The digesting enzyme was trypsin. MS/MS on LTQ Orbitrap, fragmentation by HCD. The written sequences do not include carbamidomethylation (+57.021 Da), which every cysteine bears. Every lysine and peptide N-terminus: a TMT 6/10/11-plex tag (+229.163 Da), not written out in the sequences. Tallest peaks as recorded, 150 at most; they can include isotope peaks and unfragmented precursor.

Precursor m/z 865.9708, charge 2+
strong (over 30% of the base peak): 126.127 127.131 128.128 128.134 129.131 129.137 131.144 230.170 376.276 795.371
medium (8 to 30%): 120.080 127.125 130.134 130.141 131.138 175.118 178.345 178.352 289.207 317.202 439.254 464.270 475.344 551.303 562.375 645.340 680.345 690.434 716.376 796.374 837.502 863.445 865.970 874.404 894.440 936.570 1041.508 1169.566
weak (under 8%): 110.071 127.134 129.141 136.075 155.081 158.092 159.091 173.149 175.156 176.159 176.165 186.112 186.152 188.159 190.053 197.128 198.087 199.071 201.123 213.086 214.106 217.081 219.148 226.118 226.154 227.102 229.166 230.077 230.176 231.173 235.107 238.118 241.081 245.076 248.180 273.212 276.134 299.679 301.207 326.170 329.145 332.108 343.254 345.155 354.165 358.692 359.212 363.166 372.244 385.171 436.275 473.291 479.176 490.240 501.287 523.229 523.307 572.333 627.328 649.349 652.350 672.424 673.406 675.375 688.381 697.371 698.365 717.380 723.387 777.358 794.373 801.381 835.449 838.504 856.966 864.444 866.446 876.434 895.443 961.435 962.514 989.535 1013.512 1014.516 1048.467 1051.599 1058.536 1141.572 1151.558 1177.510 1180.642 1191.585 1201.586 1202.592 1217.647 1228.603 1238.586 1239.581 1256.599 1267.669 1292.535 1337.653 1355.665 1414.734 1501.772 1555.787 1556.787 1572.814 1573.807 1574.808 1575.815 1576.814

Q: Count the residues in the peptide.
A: It has 11 residues.

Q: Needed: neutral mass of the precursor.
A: 1729.927 Da, which is the difference m/z − 1.00728 multiplied by 2.

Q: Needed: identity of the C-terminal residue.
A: It is lysine (K).

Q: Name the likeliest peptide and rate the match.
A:
1. SFSEDVFQSVK (0.99)

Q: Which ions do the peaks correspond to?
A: [(376.28, "y1+"), (475.34, "y2+"), (562.38, "y3+"), (690.43, "y4+"), (837.50, "y5+"), (936.57, "y6+"), (1051.60, "y7+"), (1180.64, "y8+"), (1267.67, "y9+"), (1414.73, "y10+"), (317.20, "b1+"), (464.27, "b2+"), (551.30, "b3+"), (680.35, "b4+"), (795.37, "b5+"), (894.44, "b6+"), (1041.51, "b7+"), (1169.57, "b8+"), (1256.60, "b9+"), (1355.67, "b10+"), (672.42, "y4-H2O+"), (673.41, "y4-NH3+"), (777.36, "b5-H2O+"), (876.43, "b6-H2O+"), (1151.56, "b8-H2O+"), (1238.59, "b9-H2O+"), (1337.65, "b10-H2O+"), (289.21, "a1+"), (436.28, "a2+"), (523.31, "a3+"), (652.35, "a4+"), (866.45, "a6+"), (1013.51, "a7+"), (1141.57, "a8+"), (1228.60, "a9+"), (856.97, "prec-H2O++"), (865.97, "prec++"), (199.07, "int SE-H2O"), (217.08, "int SE"), (235.11, "int FS"), (245.08, "int ED"), (276.13, "int FQ"), (332.11, "int SED"), (345.16, "int FQS-H2O"), (363.17, "int FQS"), (479.18, "int FSED"), (120.08, "F immonium"), (230.17, "whole tag"), (126.13, "reporter ion"), (127.13, "reporter ion"), (127.13, "reporter ion"), (127.13, "reporter ion"), (128.13, "reporter ion"), (128.13, "reporter ion"), (129.13, "reporter ion"), (129.14, "reporter ion"), (129.14, "reporter ion"), (130.13, "reporter ion"), (130.14, "reporter ion"), (131.14, "reporter ion"), (131.14, "reporter ion"), (231.17, "whole tag isotope"), (796.37, "b5+ isotope"), (838.50, "y5+ isotope"), (895.44, "b6+ isotope"), (1014.52, "a7+ isotope"), (1239.58, "b9-H2O+ isotope")]

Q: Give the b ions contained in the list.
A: b1, b2, b3, b4, b5, b6, b7, b8, b9 and b10.

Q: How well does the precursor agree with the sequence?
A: Theoretical m/z 865.9719; mass error -1.3 ppm.